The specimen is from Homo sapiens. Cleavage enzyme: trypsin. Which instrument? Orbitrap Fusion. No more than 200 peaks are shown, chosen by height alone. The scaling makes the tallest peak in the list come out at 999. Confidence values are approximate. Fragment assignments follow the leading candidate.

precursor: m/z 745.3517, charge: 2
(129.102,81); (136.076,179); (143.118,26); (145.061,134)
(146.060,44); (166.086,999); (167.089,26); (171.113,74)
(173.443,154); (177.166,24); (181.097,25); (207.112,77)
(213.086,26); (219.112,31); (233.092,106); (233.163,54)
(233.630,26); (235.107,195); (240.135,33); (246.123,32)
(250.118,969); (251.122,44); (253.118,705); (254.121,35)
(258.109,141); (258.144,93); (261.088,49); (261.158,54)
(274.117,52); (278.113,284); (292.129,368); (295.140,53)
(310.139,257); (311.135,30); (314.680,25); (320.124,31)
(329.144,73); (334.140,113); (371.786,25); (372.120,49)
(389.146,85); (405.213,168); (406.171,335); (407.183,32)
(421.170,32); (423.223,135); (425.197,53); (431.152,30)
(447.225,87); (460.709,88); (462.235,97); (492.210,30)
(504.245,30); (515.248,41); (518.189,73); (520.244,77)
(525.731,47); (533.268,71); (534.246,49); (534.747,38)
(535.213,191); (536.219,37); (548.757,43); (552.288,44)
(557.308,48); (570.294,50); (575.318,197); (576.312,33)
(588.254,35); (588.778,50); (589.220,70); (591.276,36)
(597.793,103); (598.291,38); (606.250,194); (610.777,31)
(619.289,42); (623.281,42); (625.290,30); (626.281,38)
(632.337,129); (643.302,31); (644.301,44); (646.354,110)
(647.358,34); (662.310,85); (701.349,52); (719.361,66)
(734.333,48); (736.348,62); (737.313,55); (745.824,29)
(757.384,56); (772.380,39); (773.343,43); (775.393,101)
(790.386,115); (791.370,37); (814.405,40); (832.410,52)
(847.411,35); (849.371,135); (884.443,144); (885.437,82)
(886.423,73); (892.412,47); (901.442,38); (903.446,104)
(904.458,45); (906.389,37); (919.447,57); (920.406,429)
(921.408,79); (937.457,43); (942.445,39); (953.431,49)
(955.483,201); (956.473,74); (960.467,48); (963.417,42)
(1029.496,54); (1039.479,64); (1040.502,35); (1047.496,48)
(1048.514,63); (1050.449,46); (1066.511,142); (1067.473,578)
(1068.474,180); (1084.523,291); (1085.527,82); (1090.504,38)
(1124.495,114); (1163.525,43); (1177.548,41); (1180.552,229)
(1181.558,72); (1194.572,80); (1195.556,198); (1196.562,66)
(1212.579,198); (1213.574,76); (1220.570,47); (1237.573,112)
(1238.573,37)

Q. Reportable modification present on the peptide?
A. No.

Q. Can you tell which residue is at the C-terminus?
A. Residue: phenylalanine (F).

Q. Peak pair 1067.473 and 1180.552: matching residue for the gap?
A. Subtraction gives 113.079, which matches the residue mass of leucine or isoleucine (L/I) (113.084).

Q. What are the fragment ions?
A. y1 (166.09), y2 (253.12), y3 (310.14), y4 (423.22), y5 (570.29), y8 (884.44), y9 (955.48), y10 (1084.52), y11 (1212.58), b2 (278.11), b3 (406.17), b4 (535.21), b5 (606.25), b6 (734.33), b7 (849.37), b7^2+ (425.20), b8 (920.41), b8^2+ (460.71), b9 (1067.47), b9^2+ (534.25), b10 (1180.55), b11 (1237.57), b11^2+ (619.29), y2-H2O (235.11), y3-H2O (292.13), y4-H2O (405.21), y5-H2O (552.29), y10-H2O (1066.51), y11-H2O (1194.57), y11-NH3 (1195.56), y11-H2O^2+ (597.79), b2-NH3 (261.09), b3-NH3 (389.15), b4-NH3 (518.19), b5-NH3 (589.22), b9-NH3 (1050.45), b9-NH3^2+ (525.73), b10-NH3 (1163.53), b11-NH3 (1220.57), b11-NH3^2+ (610.78), a2 (250.12), a8 (892.41), a9 (1039.48), precursor-H2O^2+ (736.35), int(LG-CO) (143.12), int(GS) (145.06), int(LG) (171.11), int(AF) (219.11), int(FL-CO) (233.16), int(LGS-H2O) (240.14), int(QE) (258.11), int(LGS) (258.14), int(FL) (261.16), int(QEA-H2O) (311.14), int(QEA) (329.14), int(DAF) (334.14), int(YQE) (421.17), int(DAFL) (447.23), int(KDAF) (462.24), int(YQEA) (492.21), immonium Y (136.08), y1 M+1 (167.09), a2 M+1 (251.12), y2 M+1 (254.12), b9^2+ M+1 (534.75), b4 M+1 (536.22), y11-H2O^2+ M+1 (598.29), b8 M+1 (921.41), b9 M+1 (1068.47), y10 M+1 (1085.53), b10 M+1 (1181.56), y11-NH3 M+1 (1196.56), y11 M+1 (1213.57), b11 M+1 (1238.57)

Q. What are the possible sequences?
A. NYQEAKDAFLGSF
Est. probability: 99%